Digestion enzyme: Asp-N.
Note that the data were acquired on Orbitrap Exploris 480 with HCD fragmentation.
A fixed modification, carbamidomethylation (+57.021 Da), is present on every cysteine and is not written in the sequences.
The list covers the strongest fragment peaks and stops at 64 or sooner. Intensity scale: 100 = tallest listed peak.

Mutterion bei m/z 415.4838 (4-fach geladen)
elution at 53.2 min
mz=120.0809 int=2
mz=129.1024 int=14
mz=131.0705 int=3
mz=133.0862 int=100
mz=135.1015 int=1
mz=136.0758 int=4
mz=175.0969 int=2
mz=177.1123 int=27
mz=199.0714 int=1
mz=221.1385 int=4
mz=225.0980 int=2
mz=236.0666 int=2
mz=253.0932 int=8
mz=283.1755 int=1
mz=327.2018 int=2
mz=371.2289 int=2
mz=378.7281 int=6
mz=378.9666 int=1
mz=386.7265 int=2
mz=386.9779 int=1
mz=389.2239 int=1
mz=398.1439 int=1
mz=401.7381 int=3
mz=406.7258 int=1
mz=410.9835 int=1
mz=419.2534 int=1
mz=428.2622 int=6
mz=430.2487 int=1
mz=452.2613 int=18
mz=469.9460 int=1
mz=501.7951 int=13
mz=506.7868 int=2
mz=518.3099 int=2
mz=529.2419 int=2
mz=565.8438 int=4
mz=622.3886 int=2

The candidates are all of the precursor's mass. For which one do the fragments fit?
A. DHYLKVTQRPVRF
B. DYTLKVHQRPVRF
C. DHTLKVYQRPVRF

(A)
Matched b and y ions: 8 for A, 2 for B and 3 for C.

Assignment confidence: confident, 99%
Interpreted peaks:
452.2613: y7++
501.7951: y8++
253.0932: b2
136.0758: imm Y
565.8438: y9++
401.7381: y6++
120.0809: imm F
529.2419: b4
225.0980: a2
622.3886: y10++
518.3099: y4
386.7265: y12++++
398.1439: b3-H2O
410.9835: parent-H2O++++
386.9779: y12++++ M+1